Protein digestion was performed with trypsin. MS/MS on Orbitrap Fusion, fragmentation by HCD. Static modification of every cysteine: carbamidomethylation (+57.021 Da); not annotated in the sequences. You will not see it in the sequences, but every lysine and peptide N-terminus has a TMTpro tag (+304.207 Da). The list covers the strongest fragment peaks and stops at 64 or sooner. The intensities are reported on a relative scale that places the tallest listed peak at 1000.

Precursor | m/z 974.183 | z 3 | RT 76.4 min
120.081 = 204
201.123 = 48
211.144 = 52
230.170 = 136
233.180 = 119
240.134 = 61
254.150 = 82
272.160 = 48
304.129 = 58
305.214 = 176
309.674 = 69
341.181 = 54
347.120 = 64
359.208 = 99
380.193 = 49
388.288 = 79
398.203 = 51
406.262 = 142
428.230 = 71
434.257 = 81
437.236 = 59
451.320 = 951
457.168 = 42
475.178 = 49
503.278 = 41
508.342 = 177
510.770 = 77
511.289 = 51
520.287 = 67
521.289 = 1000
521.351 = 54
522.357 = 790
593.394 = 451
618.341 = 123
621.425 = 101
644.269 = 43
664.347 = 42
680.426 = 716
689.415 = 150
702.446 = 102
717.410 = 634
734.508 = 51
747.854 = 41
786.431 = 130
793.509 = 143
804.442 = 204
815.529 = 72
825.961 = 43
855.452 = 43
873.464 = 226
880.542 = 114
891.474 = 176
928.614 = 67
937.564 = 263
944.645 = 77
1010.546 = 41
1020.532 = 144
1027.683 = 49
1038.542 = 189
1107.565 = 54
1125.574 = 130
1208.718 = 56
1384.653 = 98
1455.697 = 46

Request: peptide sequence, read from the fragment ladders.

Since the precursor at m/z 974.183 has charge 3+, its neutral mass is 2919.527 Da.

y series (read from the C-terminus; start 19.018, water plus a proton):
y1 451.320: +432.302 = K(+304.21)
y2 522.357: +71.037 = A
y3 593.394: +71.037 = A
y4 680.426: +87.032 = S
y5 793.509: +113.083 = L/I
y6 880.542: +87.033 = S
y7 937.564: +57.022 = G
y(n) 1208.718: +271.154 = a gap, left open
End of the y ladder to MH+: 1711.82 = a gap, left open

Stepping through the b ions from the N-terminus, beginning from a proton (1.007):
b1 406.262: +405.255 = T with the terminal +304.21
b2 521.289: +115.027 = D
b3 618.341: +97.052 = P
b4 717.410: +99.069 = V
b5 804.442: +87.032 = S
b6 891.474: +87.032 = S
b7 1038.542: +147.068 = F
b8 1125.574: +87.032 = S
b(n) 1384.653: +259.079 = a gap, left open
b(n) 1455.697: +71.044 = A

Given the precursor mass, the b ion at 1455.697 and the y ion at 1208.718 break bonds that are 257.13 apart: maybe A + W; order not shown

Reading, N- to C-terminus: TDPVSSFS[259.079 Da]A[257.13 Da][271.154 Da]GSLSAAK (unresolved stretches are given as masses). L is written for L/I.

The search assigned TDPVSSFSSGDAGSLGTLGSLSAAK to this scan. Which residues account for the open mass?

The gap of 259.079 is SGD, calculated 259.080.
The gap of 257.13 is GSL, calculated 257.138.
The gap of 271.154 is GTL, calculated 271.153.
Whole peptide: calculated 2919.532 Da, measured 2919.527.

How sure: high
Fragment ions: 120.081 is immonium F, 201.123 is internal SL, 254.150 is internal LGT-H2O, 272.160 is internal LGT, 305.214 is tag ion, 347.120 is internal SSGD, 406.262 is b_1, 451.320 is y_1, 503.278 is b_2-H2O, 521.289 is b_2, 522.357 is y_2, 593.394 is y_3, 618.341 is b_3, 680.426 is y_4, 689.415 is a_4, 717.410 is b_4, 786.431 is b_5-H2O, 793.509 is y_5, 804.442 is b_5, 873.464 is b_6-H2O, 880.542 is y_6, 891.474 is b_6, 937.564 is y_7, 1010.546 is a_7, 1020.532 is b_7-H2O, 1038.542 is b_7, 1107.565 is b_8-H2O, 1125.574 is b_8, 1208.718 is y_10, 1384.653 is b_11, 1455.697 is b_12